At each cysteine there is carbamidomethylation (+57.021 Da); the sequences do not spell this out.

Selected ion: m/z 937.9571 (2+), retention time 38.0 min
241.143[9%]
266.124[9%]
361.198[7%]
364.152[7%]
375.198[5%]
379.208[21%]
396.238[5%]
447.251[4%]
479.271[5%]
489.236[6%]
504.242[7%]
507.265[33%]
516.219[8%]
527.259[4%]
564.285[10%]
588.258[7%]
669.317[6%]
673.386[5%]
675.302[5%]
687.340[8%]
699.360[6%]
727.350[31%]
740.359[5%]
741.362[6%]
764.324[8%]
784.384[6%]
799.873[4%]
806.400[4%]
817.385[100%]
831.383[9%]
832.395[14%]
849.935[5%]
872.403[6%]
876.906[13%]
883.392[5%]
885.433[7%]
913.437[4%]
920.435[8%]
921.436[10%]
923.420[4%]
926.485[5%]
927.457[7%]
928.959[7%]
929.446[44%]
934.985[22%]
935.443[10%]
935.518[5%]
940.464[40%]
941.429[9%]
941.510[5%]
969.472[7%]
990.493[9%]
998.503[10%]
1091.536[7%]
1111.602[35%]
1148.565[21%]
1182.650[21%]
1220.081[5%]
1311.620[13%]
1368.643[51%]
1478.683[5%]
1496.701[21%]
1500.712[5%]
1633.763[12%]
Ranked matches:
1. LQHQGYGTLLMEEAER (confidence 99%)
Formula: C80H127N23O27S
Mass error: +0.2 ppm
Cleavages seen: 11 of 15
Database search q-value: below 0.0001
Neutral mass: 1873.900 Da
Ions assigned: 266.12 (internal QH); 361.20 (b3-H2O); 375.20 (y3); 379.21 (b3); 479.27 (a4); 504.24 (y4); 507.27 (b4); 564.29 (b5); 699.36 (a6); 727.35 (b6); 764.32 (y6); 817.39 (y14(2+)); 872.40 (y15-H2O(2+)); 928.96 (precursor-H2O(2+)); 929.45 (precursor-NH3(2+)); 990.49 (y8); 998.50 (b9); 1091.54 (y9); 1148.57 (y10); 1311.62 (y11); 1368.64 (y12); 1478.68 (y13-H2O); 1496.70 (y13); 1500.71 (b13); 1633.76 (y14)

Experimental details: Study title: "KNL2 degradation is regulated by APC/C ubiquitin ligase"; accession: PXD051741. In terms of species, the sample is from Arabidopsis thaliana. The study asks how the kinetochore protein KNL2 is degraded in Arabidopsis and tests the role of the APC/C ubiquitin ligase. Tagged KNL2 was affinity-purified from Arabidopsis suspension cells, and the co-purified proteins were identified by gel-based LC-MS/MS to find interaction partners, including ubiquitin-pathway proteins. Recorded for this sample: extract: IgG bead affinity purification, in-gel tryptic digest. Protease: trypsin. The mass spectrometer used for acquisition was maXis.